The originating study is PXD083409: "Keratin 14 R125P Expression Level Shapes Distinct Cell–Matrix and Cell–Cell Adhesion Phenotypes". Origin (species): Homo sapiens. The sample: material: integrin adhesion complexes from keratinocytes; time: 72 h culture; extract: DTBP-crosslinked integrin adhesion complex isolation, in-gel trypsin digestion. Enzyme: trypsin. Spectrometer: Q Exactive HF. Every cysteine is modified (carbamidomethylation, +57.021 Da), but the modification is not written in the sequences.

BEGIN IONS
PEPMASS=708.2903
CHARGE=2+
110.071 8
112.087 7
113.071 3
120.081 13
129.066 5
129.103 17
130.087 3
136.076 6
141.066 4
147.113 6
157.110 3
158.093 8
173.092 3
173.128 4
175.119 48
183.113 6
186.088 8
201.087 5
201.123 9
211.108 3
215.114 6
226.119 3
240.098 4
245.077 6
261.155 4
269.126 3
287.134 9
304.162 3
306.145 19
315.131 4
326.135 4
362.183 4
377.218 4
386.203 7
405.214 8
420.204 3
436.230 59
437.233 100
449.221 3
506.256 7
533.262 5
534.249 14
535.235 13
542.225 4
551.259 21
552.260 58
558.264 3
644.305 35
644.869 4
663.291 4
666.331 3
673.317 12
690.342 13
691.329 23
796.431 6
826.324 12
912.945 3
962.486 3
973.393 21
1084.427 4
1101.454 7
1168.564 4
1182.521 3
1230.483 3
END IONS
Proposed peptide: GGAEQFM[Dioxidation]EETER - 0.90
Modified residues: dioxidation on M7 | Calculated monoisotopic mass: 1414.5671 Da | Error: -0.7 ppm | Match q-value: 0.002 | From protein: T-complex protein 1 subunit eta (CCT7, Q99832) | Protein positions: 376-387 | Observed mass: 1414.566 Da
Assigned peaks: {"Imm-R-NH3": 112.087, "Imm-F": 120.081, "y1-H2O": 157.110, "a3": 158.093, "y1": 175.119, "b3": 186.088, "y2-NH3": 287.134, "y2": 304.162, "b4": 315.131, "y3": 405.214, "y4": 534.249, "y8-H2O^2": 542.225, "y5": 663.291, "y6": 826.324, "y7": 973.393, "y8-NH3": 1084.427, "y8": 1101.454, "y9": 1230.483}